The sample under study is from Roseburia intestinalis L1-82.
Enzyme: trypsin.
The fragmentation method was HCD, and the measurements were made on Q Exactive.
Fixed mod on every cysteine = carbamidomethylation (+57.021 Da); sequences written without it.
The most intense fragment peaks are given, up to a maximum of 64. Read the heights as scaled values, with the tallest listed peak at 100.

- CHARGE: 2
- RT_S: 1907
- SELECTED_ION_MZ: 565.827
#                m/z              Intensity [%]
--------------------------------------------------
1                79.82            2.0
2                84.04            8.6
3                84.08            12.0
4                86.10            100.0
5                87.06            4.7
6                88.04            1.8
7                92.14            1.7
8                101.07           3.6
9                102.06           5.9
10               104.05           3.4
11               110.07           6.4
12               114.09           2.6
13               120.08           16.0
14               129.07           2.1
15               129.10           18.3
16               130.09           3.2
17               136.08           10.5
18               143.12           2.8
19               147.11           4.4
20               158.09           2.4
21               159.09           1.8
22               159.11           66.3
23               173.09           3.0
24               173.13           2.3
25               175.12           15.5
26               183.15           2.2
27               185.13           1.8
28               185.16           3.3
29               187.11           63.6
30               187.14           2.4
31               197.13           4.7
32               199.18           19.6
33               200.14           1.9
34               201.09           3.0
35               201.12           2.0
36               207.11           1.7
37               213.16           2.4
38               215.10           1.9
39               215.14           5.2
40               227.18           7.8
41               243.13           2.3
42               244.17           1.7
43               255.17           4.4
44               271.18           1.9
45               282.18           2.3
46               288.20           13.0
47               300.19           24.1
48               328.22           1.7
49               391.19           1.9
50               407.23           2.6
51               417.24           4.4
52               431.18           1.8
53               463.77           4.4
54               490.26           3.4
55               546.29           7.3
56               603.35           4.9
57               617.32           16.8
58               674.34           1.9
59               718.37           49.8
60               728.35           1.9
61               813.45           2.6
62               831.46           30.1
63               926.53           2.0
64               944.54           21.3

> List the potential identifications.
SVLLTAEELR
How sure: high, 99%

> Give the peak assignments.
175.12 = y(1); 288.20 = y(2); 417.24 = y(3); 546.29 = y(4); 617.32 = y(5); 718.37 = y(6); 831.46 = y(7); 944.54 = y(8); 187.11 = b(2); 300.19 = b(3); 158.09 = y(1)-NH3; 271.18 = y(2)-NH3; 813.45 = y(7)-H2O; 407.23 = y(7)-H2O++; 926.53 = y(8)-H2O; 463.77 = y(8)-H2O++; 282.18 = b(3)-H2O; 159.11 = a(2); 173.09 = internal TA; 185.16 = internal VL-CO; 187.14 = internal LT-CO; 197.13 = internal LT-H2O; 199.18 = internal LL-CO; 201.09 = internal AE; 213.16 = internal VL; 215.14 = internal LT; 227.18 = internal LL; 243.13 = internal EL; 328.22 = internal LLT; 431.18 = internal TAEE; 84.04 = imm. E-H2O; 86.10 = imm. L/I; 102.06 = imm. E